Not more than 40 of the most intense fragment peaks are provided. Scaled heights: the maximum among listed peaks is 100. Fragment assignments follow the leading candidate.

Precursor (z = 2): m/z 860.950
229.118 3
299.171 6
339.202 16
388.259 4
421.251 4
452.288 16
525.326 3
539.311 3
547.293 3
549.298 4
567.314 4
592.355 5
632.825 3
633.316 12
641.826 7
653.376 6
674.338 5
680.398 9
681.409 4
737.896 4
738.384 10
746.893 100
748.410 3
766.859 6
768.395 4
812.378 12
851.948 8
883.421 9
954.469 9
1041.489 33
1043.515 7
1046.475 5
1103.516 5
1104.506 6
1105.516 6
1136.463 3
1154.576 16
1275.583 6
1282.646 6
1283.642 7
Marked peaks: [(388.259, "y3 +LQK"), (653.376, "y5 +QH"), (768.395, "y6 +D"), (883.421, "y7 +D"), (954.469, "y8 +A"), (1041.489, "y9 +S"), (1154.576, "y10 +I"), (1282.646, "y11 +Q"), (641.826, "y11 2+"), (746.893, "y13 2+ +PI"), (229.118, "b2 +EV"), (567.314, "b5 +PIQ"), (680.398, "b6 +I"), (632.825, "y11-H2O 2+"), (633.316, "y11-NH3 2+"), (737.896, "y13-H2O 2+"), (738.384, "y13-NH3 2+"), (421.251, "b4-H2O"), (549.298, "b5-H2O"), (851.948, "precursor-H2O 2+"), (339.202, "internal-PIQ"), (452.288, "internal-PIQI"), (1283.642, "y11 13C")]
Match: EVPIQISADDQHLQK, confident
Modifications: none | Formula: C74H121N21O26 | Calculated monoisotopic mass: 1719.8792 Da | Bond coverage: 9 of 14 | Neutral mass: 1719.885 Da | Stretches of unproven order: E1-V2, P3-I4, Q11-H12, L13-K15

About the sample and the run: Sample origin: Adineta vaga. Sample details: material: whole animal soluble protein extract. The peptides result from digestion with trypsin. Instrument for these spectra: timsTOF Pro.